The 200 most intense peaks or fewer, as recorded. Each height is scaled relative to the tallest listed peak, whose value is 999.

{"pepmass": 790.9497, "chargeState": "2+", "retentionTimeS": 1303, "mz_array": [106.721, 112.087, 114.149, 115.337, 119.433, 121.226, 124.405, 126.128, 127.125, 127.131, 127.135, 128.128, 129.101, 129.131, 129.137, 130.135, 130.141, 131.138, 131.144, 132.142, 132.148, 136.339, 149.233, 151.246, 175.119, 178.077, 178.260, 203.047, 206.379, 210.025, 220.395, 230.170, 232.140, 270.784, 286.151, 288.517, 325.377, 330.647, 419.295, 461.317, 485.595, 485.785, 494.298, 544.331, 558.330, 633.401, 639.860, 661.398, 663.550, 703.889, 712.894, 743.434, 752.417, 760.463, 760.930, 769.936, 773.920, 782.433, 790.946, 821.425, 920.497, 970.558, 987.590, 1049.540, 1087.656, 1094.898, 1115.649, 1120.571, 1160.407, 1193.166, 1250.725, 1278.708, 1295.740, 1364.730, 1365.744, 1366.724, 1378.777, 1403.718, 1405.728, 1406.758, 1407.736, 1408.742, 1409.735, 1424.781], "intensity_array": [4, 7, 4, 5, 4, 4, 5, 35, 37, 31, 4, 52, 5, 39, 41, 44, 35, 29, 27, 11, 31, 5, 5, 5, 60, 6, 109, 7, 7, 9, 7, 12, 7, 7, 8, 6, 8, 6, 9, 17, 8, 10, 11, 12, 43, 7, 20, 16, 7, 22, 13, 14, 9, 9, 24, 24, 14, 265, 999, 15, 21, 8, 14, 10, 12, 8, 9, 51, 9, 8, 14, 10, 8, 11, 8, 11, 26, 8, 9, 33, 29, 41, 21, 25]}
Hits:
1) [TMTpro]-RAEVLNQYQR (99%)
Mods: a TMTpro tag on the N-terminus
Calculated monoisotopic mass: 1579.8755 Da
Precursor mass error: +5.9 ppm
Intensity explained: 80%
Cleavages seen: 8 of 9
Source protein: Spectrin alpha chain, erythrocytic 1 (Spta1, P08032)
Residues: 27-36
Species: Mus musculus
Peak assignments:
mz,ion
112.087,immonium R-NH3
126.128,reporter
127.125,reporter
127.131,reporter
127.135,reporter
128.128,reporter
129.131,reporter
129.137,reporter
130.135,reporter
130.141,reporter
131.138,reporter
131.144,reporter
132.142,reporter
132.148,reporter
175.119,y1
286.151,y2-NH3
461.317,b1
485.785,b6-NH3²⁺
494.298,b6²⁺
558.330,b7²⁺
633.401,a3
639.860,b8²⁺
661.398,b3
703.889,b9²⁺
743.434,b4-NH3
760.463,b4
782.433,parent-NH3²⁺
790.946,parent²⁺
821.425,y6
920.497,y7
970.558,b6-NH3
987.590,b6
1049.540,y8
1087.656,a7
1115.649,b7
1120.571,y9
1250.725,a8
1278.708,b8
1378.777,a9
1406.758,b9

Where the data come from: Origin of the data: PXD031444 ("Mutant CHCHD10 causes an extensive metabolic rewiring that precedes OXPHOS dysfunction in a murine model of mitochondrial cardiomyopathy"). The sample was prepared from Mus musculus. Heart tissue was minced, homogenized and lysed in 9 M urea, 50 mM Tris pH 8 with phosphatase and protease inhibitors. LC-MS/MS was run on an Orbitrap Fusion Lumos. The protease here was trypsin. Spectra were recorded on Orbitrap Fusion Lumos using HCD fragmentation.